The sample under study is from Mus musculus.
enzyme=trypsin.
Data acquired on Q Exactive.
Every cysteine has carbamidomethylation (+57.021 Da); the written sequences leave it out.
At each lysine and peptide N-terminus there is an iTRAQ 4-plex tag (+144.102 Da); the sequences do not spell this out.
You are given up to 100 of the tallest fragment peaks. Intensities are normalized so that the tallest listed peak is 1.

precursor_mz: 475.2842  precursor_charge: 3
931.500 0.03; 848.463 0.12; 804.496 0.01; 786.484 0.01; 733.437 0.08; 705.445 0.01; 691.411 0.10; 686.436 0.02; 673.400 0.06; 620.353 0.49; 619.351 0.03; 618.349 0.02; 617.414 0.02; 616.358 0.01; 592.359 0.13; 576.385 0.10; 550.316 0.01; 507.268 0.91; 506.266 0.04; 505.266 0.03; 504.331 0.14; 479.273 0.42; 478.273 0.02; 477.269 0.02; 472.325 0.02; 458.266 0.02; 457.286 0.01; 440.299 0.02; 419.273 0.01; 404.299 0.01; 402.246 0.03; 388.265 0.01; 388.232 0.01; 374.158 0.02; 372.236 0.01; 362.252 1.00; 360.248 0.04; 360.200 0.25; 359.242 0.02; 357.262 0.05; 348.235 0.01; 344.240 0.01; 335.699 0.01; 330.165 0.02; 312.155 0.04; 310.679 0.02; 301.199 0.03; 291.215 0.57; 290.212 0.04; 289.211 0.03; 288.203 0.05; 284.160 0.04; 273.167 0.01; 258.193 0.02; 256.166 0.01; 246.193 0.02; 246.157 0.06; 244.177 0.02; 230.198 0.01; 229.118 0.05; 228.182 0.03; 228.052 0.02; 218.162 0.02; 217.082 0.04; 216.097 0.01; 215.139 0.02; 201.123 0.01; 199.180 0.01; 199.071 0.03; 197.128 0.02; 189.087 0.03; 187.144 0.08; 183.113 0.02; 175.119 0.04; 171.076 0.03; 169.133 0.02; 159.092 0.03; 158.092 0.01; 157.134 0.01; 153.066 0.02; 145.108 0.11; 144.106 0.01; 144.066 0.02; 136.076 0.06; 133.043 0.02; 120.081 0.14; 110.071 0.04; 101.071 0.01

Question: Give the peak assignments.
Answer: 120.081: imm(F); 145.108: whole tag; 187.144: TI-CO internal; 189.087: DT-CO internal; 197.128: TI-H2O internal; 199.071: DT-H2O internal; 201.123: ID-CO internal; 215.139: TI internal; 217.082: DT internal; 218.162: a1; 229.118: ID internal; 246.157: b1; 291.215: y1; 312.155: IDT-H2O internal; 330.165: IDT internal; 344.240: y2-H2O; 360.200: b2; 362.252: y2; 479.273: a3; 507.268: b3; 576.385: y4; 592.359: a4; 620.353: b4; 673.400: y5-H2O; 691.411: y5; 705.445: a5; 733.437: b5; 786.484: y6-H2O; 804.496: y6; 848.463: b6; 931.500: b7-H2O

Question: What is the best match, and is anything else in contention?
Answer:
1. TNFLIDTIAK (confidence 0.99)

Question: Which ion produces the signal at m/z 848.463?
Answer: m/z 848.463, ion b6, the first 6 residues (TNFLID), charge 1+.

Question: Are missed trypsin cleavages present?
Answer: None were missed.

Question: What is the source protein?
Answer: Dynein axonemal heavy chain 8 (Dnah8, Q91XQ0), residues 2679 to 2688.